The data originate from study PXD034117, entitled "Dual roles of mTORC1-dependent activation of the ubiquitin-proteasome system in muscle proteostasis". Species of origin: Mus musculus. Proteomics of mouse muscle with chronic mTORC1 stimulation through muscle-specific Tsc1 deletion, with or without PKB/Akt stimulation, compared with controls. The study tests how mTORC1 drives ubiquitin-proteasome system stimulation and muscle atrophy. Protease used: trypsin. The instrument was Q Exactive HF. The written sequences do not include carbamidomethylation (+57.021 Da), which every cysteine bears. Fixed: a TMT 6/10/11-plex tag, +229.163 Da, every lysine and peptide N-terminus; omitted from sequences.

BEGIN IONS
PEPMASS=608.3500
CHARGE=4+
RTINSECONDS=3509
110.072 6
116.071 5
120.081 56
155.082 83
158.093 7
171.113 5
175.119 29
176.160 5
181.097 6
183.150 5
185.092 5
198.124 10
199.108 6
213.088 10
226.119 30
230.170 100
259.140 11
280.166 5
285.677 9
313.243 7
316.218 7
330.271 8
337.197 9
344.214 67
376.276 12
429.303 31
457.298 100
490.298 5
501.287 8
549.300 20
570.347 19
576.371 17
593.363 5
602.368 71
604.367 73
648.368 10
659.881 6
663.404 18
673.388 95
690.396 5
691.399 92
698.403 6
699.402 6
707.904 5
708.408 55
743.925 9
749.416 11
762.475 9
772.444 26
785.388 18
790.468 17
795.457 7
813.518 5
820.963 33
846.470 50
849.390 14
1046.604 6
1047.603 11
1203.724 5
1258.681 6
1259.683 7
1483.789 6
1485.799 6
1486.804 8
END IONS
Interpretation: NLFSVPGAPDKPTVSSVTR
Confidence: 99%
Could also be: n/a
Mods: only the fixed ones; Elemental formula: C103[13C]8H182N26[15N]2O32; Precursor mass error: +1.0 ppm; Intensity explained: 86%; Backbone bonds with an ion: 15 of 18; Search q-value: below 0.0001; Neutral mass: 2429.371 Da
Peak assignments: immonium F (120.081), internal PG (155.082), y1-NH3 (158.093), internal PT-CO (171.113), y1 (175.119), internal PT-H2O (181.097), internal PD-CO (185.092), internal PT (199.108), internal PD (213.088), internal PGA (226.119), tag ion (230.170), y2-NH3 (259.140), a1 (316.218), b1 (344.214), a2 (429.303), b2 (457.298), y5 (549.300), internal PDK (570.347), a3 (576.371), y9-H2O 2+ (593.363), y9 2+ (602.368), b3 (604.367), y6 (648.368), y10 2+ (659.881), a4 (663.404), b4-H2O (673.388), b4 (691.399), y11-H2O 2+ (699.402), y11 2+ (708.408), y12 2+ (743.925), y7 (749.416), a5 (762.475), y13 2+ (772.444), b5 (790.468), internal PGAPDK (795.457), y14 2+ (820.963), y8 (846.470), y9 (1203.724)